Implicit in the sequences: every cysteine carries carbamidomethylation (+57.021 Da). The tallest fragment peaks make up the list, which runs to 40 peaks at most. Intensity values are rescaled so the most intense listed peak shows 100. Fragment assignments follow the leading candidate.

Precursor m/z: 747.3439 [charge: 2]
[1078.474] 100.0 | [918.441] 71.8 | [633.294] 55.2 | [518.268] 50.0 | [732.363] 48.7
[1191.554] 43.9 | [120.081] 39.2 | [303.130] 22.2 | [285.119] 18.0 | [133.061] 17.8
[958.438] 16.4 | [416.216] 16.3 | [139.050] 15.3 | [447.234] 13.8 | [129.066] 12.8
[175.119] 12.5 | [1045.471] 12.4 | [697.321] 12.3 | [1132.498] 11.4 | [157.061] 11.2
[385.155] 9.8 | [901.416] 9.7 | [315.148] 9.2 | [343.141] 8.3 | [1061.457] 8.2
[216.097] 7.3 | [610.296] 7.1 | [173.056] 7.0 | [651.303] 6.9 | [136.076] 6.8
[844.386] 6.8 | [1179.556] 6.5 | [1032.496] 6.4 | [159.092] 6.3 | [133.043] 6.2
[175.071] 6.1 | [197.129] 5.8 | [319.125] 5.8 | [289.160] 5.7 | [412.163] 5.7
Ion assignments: 175.119 -> y1, 289.160 -> y2, 447.234 -> y4, 518.268 -> y5, 633.294 -> y6, 732.363 -> y7, 918.441 -> y8, 1078.474 -> y9, 1191.554 -> y10, 175.071 -> b2, 303.130 -> b3, 416.216 -> b4, 901.416 -> y8-17, 651.303 -> y11-18(2+), 157.061 -> b2-18, 285.119 -> b3-18, 129.066 -> AG internal, 216.097 -> SQ internal, 133.043 -> immonium C(cam), 159.092 -> immonium W
Peptide: SSQLCWVDAGTNR (99%)
Formula: C61H96N20O22S
Share of listed intensity explained: 71%
Source protein: Nidogen-1 (NID1, P14543)
Location: 1120-1132
Residues whose order the peaks leave open: G10-T11

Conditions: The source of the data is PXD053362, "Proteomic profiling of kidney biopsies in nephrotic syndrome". Species sampled: Homo sapiens. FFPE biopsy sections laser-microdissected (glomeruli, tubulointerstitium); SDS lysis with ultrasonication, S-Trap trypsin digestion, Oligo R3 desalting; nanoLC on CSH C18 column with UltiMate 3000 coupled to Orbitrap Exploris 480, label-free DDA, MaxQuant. Conditions of this sample: material: laser-microdissected kidney biopsy tissue (FFPE); clinical group: idiopathic nephrotic syndrome. Enzyme used for proteolysis: trypsin. Run on Orbitrap Exploris 480, fragmented with HCD.